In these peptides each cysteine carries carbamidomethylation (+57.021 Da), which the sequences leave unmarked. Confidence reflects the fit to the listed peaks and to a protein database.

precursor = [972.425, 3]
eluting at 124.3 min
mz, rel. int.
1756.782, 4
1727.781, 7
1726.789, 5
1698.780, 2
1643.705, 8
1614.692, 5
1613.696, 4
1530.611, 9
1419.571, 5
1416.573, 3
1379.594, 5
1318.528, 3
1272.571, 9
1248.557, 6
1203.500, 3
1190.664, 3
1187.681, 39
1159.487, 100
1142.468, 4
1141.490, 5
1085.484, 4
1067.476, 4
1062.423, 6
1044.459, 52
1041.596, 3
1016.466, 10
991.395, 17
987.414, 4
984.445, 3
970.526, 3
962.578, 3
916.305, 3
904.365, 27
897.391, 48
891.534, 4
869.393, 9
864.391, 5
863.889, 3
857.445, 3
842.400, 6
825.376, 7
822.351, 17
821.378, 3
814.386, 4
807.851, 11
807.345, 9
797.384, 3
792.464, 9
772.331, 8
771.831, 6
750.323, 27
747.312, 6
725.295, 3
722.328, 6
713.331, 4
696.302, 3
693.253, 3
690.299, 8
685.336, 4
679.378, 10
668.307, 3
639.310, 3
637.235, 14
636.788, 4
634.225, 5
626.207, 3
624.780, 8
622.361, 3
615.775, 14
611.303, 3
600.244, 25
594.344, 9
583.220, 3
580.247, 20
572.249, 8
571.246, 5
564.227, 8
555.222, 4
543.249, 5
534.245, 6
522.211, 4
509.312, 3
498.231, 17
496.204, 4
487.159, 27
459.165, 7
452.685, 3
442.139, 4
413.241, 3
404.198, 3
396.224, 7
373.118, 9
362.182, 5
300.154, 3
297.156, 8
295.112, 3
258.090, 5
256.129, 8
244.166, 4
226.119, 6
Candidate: [-17.0265]-QIHCDLFFPCDNLLPASPNECCPK
Estimated probability: 99%
Modifications: cyclisation to pyroglutamate on the N-terminus
Calculated monoisotopic mass: 2914.2547 Da
Matched intensity: 57%
Bond coverage: 15 of 23
From protein: VWFC domain-containing protein (NEMVEDRAFT_v1g203613, A7RXH8)
Position in protein: 190-213
Precursor neutral mass: 2914.253 Da
Fragment annotation: 244.166 y2, 404.198 y3, 564.227 y4, 904.365 y7, 452.685 y7^2, 991.395 y8, 496.204 y8^2, 1159.487 y10, 580.247 y10^2, 1272.571 y11, 636.788 y11^2, 362.182 b3, 522.211 b4, 637.235 b5, 750.323 b6, 897.391 b7, 1044.459 b8, 1416.573 b11, 1530.611 b12, 1643.705 b13, 822.351 b13^2, 1756.782 b14, 1142.468 y10-NH3, 571.246 y10-H2O^2, 722.328 a6, 869.393 a7, 1016.466 a8, 256.129 int PAS, 258.090 int PC, 373.118 int PCD, 487.159 int PCDN, 600.244 int PCDNL, 713.331 int PCDNLL

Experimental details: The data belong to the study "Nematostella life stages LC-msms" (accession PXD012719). Sampled organism(s): Nematostella vectensis. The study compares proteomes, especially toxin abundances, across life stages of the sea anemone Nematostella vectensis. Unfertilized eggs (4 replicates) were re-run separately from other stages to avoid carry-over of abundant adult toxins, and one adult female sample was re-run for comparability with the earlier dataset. Digested with trypsin. Which instrument and fragmentation? Q Exactive and HCD.